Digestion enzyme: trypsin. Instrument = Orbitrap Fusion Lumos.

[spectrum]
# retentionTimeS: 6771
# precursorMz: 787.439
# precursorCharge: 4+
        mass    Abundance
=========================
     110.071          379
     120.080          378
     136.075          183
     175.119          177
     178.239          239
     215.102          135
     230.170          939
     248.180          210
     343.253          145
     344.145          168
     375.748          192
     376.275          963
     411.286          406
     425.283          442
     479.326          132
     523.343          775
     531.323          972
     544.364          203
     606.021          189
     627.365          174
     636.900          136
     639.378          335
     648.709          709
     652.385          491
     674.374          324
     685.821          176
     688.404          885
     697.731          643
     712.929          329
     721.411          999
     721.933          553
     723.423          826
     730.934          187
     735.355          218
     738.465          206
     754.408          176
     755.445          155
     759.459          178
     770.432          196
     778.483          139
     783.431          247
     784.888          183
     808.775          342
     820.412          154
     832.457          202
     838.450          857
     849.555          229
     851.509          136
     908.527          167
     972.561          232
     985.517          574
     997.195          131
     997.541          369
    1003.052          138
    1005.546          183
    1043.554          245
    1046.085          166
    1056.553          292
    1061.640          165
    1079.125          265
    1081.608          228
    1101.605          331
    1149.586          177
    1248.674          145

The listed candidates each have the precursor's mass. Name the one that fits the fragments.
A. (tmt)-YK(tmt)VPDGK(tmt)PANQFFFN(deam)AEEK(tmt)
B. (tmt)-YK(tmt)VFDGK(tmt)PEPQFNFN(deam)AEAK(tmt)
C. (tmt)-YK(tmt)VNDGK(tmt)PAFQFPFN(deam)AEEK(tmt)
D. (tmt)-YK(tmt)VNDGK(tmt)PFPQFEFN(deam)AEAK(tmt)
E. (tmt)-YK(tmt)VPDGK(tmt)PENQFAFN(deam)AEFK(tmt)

Best fit: E

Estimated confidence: secure, 99%
Ions assigned: 376.275: y1+ | 523.343: y2+ | 652.385: y3+ | 723.423: y4+ | 838.450: y5+ | 985.517: y6+ | 1056.553: y7+ | 1043.554: y14++ | 1149.586: y16++ | 375.748: b2++ | 849.555: b3+ | 425.283: b3++ | 1061.640: b5+ | 531.323: b5++ | 738.465: b7++ | 851.509: b9++ | 908.527: b10++ | 606.021: b10+++ | 972.561: b11++ | 648.709: b11+++ | 1046.085: b12++ | 697.731: b12+++ | 1081.608: b13++ | 721.411: b13+++ | 770.432: b14+++ | 808.775: b15+++ | 832.457: b16+++ | 627.365: PDGK(tmt) internal | 120.080: imm. F | 136.075: imm. Y | 230.170: tag ion